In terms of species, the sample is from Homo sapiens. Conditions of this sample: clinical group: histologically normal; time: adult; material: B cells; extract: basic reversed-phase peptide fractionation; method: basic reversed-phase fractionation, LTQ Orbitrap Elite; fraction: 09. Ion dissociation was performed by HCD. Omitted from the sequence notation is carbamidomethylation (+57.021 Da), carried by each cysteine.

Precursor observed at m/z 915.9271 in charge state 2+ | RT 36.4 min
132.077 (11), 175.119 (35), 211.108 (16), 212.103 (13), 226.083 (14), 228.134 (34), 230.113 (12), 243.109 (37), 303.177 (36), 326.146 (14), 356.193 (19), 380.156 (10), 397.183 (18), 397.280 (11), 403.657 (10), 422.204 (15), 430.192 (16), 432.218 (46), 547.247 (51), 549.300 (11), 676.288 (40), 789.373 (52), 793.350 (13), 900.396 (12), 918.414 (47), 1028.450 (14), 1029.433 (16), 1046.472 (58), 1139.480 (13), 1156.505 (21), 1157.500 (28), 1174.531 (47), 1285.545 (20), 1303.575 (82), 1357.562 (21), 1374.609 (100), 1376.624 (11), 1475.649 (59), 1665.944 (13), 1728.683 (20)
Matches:
#1 INQTAEQQELEDEQR [near certain]
Mods: none | Monoisotopic mass: 1829.8391 Da | Precursor mass error: +0.3 ppm | Bonds covered: 13 of 14 | Organism: Homo sapiens | Observed mass: 1829.840 Da
Assigned peaks: 175.119 (y1) | 211.108 (b2-NH3) | 212.103 (int QT-H2O) | 228.134 (b2) | 230.113 (int QT) | 243.109 (int NQ) | 303.177 (y2) | 356.193 (b3) | 430.192 (int QTAE) | 432.218 (y3) | 547.247 (y4) | 676.288 (y5) | 789.373 (y6) | 793.350 (y13-H2O²⁺) | 900.396 (y7-H2O) | 918.414 (y7) | 1046.472 (y8) | 1157.500 (y9-NH3) | 1174.531 (y9) | 1303.575 (y10) | 1374.609 (y11) | 1475.649 (y12)